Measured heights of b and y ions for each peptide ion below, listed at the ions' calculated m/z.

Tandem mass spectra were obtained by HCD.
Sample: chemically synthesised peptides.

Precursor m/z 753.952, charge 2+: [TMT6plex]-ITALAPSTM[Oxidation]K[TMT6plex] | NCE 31
343.254,57 b1
376.276,13 y1
444.302,22 b2
515.339,39 b3
628.423,65 b4
699.460,100 b5
808.444,48 y5
879.481,17 y6
992.565,9 y7
1063.602,4 y8
1164.650,9 y9

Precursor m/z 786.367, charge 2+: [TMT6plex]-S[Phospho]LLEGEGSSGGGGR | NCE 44
175.119,100 y1
232.140,13 y2
289.162,11 y3
346.183,13 y4
397.169,25 b1
403.205,21 y5
490.237,15 y6
577.269,7 y7
634.290,54 y8
763.333,7 y9
820.354,45 y10
949.397,20 y11
1062.481,13 y12
1175.565,9 y13

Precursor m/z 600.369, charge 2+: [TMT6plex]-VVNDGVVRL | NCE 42
132.102,1 y1
272.184,2 y5++
288.203,7 y2
329.239,47 b1
329.698,2 y6++
387.271,4 y3
428.307,22 b2
486.340,2 y4
534.822,8 b8++
542.350,16 b3
543.361,100 y5
657.377,53 b4
658.388,15 y6
714.398,58 b5
772.431,8 y7
813.467,37 b6
871.500,18 y8
912.535,9 b7

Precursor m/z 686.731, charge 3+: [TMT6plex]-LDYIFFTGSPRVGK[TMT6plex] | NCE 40
343.254,24 b1
376.276,11 y1
393.263,14 y5++
433.297,43 y2
436.779,3 y6++
458.281,100 b2
465.290,6 y7++
515.814,6 y8++
532.366,38 y3
589.348,9 y9++
621.345,72 b3
662.882,21 y10++
688.467,1 y4
719.424,11 y11++
734.429,75 b4
763.914,5 b11++
785.519,8 y5
800.956,35 y12++
841.959,1 b13++
858.470,24 y13++
872.552,3 y6
881.497,52 b5
929.573,14 y7
1028.565,13 b6
1030.621,18 y8
1129.613,4 b7
1177.689,21 y9
1186.635,4 b8
1273.667,5 b9
1324.757,32 y10
1437.842,8 y11
1600.905,2 y12
1715.932,2 y13

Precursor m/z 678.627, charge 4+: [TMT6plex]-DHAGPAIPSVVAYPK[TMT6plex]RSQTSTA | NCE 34
191.103,2 y2
241.632,8 b2++
277.150,5 b3++
305.661,52 b4++
345.197,8 b1
354.187,36 b5++
389.706,100 b6++
446.248,9 b7++
482.256,18 b2
553.293,14 b3
602.846,8 y9++
607.674,4 y15+++
610.315,39 b4
684.378,8 y10++
707.367,1 b5
719.896,13 y11++
720.406,9 y19+++
769.430,17 y12++
778.405,16 b6
818.965,11 y13++
862.481,17 y14++
891.489,9 b7
911.007,64 y15++
967.549,3 y16++
1204.685,4 y9
1367.748,2 y10
1438.785,2 y11

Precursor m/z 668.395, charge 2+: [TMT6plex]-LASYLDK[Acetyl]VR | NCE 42
175.119,100 y1
274.187,13 y2
343.254,60 b1
414.291,31 b2
444.293,85 y3
501.323,33 b3
559.320,6 y4
664.387,18 b4
777.471,6 b5
892.498,15 b6
993.536,4 y8

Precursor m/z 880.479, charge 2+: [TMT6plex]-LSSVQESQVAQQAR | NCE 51
175.119,77 y1
246.156,20 y2
343.254,77 b1
374.215,12 y3
430.286,69 b2
502.273,6 y4
517.318,100 b3
573.310,8 y5
616.387,54 b4
672.379,4 y6
744.445,33 b5
800.437,2 y7
873.488,16 b6
887.469,5 y8
960.520,6 b7
1088.578,3 b8
1144.571,2 y10